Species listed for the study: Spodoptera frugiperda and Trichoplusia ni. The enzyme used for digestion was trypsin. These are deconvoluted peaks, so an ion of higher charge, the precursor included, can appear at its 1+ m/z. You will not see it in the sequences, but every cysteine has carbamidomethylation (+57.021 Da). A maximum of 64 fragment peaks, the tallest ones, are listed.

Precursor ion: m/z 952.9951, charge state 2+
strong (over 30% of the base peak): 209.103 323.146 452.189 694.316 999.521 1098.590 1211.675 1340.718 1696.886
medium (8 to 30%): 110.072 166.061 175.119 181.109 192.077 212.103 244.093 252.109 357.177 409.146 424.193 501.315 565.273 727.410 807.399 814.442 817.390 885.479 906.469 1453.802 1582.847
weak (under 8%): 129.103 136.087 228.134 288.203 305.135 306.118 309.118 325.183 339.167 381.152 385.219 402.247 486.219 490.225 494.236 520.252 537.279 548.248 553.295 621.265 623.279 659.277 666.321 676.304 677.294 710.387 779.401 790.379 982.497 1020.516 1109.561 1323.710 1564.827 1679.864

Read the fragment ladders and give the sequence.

Converting the precursor at m/z 952.9951 (2+) to neutral mass gives 1903.976 Da.

Starting from water plus a proton (19.018), the y series reads from the C-terminus:
y1 175.119: +156.101 = R
y2 288.203: +113.084 = L/I
y3 402.247: +114.044 = N
y4 501.315: +99.068 = V
y6 727.410: +226.095 = a gap (could be E + P, in either order)
y7 814.442: +87.032 = S
y8 885.479: +71.037 = A
y9 999.521: +114.042 = N
y10 1098.590: +99.069 = V
y11 1211.675: +113.085 = L/I
y12 1340.718: +129.043 = E
y13 1453.802: +113.084 = L/I
y14 1582.847: +129.045 = E
y15 1696.886: +114.039 = N
Subtracting the last y ion from MH+: 208.10 = a gap (could be A + H, in either order)

Here is the b series, read from the N-terminus and starting from a proton (1.007):
b2 209.103: +208.096 = a gap (could be A + H, in either order)
b3 323.146: +114.043 = N
b4 452.189: +129.043 = E
b5 565.273: +113.084 = L/I
b6 694.316: +129.043 = E
b7 807.399: +113.083 = L/I
b8 906.469: +99.070 = V
b9 1020.516: +114.047 = N

Sequence with mass gaps: {208.096}NELELVNAS{226.095}VNLR. L is written for L/I.

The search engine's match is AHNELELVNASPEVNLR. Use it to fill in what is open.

Gap 208.096 -> AH (208.096)
Gap 226.095 -> PE (226.095)
Calculated mass 1903.975 Da; observed 1903.976 Da.

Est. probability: 0.99
Annotated peaks:
ion	m/z
y1	175.119
y2	288.203
y3	402.247
y4	501.315
y6	727.410
y7	814.442
y8	885.479
y9	999.521
y10	1098.590
y11	1211.675
y12	1340.718
y13	1453.802
y14	1582.847
y15	1696.886
b2	209.103
b3	323.146
b4	452.189
b5	565.273
b6	694.316
b7	807.399
b8	906.469
b9	1020.516
y3-NH3	385.219
y6-NH3	710.387
y9-NH3	982.497
y14-H2O	1564.827
y15-NH3	1679.864
b3-H2O	305.135
b3-NH3	306.118
b5-NH3	548.248
b6-H2O	676.304
b6-NH3	677.294
b7-NH3	790.379
a2	181.109
a4	424.193
a5	537.279
a6	666.321
a7	779.401
internal NL	228.134
internal NE	244.093
internal HN	252.109
internal NEL-H2O	339.167
internal NEL	357.177
internal HNE	381.152
internal NELE	486.219
internal HNEL	494.236
internal PEVNL	553.295
imm H	110.072